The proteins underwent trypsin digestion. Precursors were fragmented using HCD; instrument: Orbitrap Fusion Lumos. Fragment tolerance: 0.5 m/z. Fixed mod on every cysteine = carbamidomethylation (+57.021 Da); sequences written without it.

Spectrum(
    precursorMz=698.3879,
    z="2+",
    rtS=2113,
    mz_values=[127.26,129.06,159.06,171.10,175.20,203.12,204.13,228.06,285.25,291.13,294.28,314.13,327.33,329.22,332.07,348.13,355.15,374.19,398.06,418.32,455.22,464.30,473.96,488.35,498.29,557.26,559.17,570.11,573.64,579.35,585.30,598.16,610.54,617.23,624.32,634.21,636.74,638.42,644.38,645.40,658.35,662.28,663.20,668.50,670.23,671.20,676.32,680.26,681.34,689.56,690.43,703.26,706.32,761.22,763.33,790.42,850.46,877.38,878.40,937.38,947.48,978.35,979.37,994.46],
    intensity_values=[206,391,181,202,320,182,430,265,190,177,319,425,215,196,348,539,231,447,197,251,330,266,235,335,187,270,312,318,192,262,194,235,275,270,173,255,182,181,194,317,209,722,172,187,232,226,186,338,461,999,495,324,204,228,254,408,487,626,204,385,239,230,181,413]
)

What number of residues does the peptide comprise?
It has 14 residues.

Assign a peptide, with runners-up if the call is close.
{"HRVVVVAGETGSGK": 0.99}

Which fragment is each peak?
689.56 = precursor-H2O++ | 348.13 = y4 | 204.13 = y2 | 129.06 = y1-H2O | 294.28 = b2 | 464.30 = a4 | 947.48 = b9 | 706.32 = y8 | 291.13 = y3

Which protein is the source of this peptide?
ATP-dependent RNA helicase DHX29 (Dhx29, Q6PGC1), residues 587 to 600.